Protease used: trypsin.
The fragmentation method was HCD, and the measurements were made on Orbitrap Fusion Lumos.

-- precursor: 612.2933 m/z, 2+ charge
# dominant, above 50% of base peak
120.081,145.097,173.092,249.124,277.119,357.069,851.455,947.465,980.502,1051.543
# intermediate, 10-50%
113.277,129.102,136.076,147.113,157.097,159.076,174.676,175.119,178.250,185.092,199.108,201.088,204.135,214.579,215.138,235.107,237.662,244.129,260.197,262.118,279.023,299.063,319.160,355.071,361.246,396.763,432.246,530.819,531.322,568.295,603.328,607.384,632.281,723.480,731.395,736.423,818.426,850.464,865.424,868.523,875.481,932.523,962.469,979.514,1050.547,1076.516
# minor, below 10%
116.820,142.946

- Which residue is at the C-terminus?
  K, that is, lysine.

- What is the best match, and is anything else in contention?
  FEESGIELDGK (confidence 0.99)

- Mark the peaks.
  F immonium 120.081, y1-H2O 129.102, y1 147.113, y2 204.135, a2 249.124, b2 277.119, y3 319.160, y4 432.246, y7 731.395, y8 818.426, y9 947.465, y10 1076.516